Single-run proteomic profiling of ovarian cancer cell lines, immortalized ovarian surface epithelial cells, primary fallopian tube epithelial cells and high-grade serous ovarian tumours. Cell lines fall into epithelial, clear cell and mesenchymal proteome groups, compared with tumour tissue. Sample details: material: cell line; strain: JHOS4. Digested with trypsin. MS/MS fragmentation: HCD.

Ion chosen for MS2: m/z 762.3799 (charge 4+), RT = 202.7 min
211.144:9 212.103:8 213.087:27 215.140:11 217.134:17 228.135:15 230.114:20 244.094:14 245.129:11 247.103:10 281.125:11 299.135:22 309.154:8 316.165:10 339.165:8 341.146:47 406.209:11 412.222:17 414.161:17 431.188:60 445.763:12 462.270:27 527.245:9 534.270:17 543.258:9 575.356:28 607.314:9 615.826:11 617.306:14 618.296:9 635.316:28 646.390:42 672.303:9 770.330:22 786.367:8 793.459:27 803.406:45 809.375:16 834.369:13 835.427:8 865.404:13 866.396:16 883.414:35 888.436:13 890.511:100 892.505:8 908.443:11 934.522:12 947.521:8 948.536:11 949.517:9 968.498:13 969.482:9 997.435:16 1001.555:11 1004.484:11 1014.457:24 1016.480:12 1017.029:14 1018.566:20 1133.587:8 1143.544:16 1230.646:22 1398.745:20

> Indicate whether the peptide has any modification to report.
No reportable modification.

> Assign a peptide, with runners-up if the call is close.
* ENLDPSNLMPPPNQTPAPDQPFALSTVR - near certain

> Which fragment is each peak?
212.103 → internal PN
213.087 → internal DP
217.134 → internal PF-CO
228.135 → internal NL
230.114 → internal QT
244.094 → b2
245.129 → internal PF
281.125 → internal PSN-H2O
299.135 → internal PSN
309.154 → internal PPN
316.165 → internal PFA
339.165 → b3-H2O
341.146 → internal PDQ
406.209 → internal PPPN
412.222 → internal PSNL
414.161 → internal DPSN
445.763 → y8^2+
462.270 → y4
534.270 → internal PPPNQ
543.258 → internal PSNLM
575.356 → y5
607.314 → y11-NH3^2+
615.826 → y11^2+
635.316 → internal PPPNQT
646.390 → y6
770.330 → b7
793.459 → y7
865.404 → b8-H2O
866.396 → b8-NH3
883.414 → b8
890.511 → y8
968.498 → y18^2+
997.435 → b9-NH3
1001.555 → y9-NH3
1014.457 → b9
1017.029 → y19^2+
1018.566 → y9
1133.587 → y10
1230.646 → y11
1398.745 → y13

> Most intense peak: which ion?
m/z 890.511, ion y8, the last 8 residues (PFALSTVR), charge 1+.

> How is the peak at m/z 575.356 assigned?
The signal at m/z 575.356 corresponds to y5, namely the last 5 residues (LSTVR), charge 1+.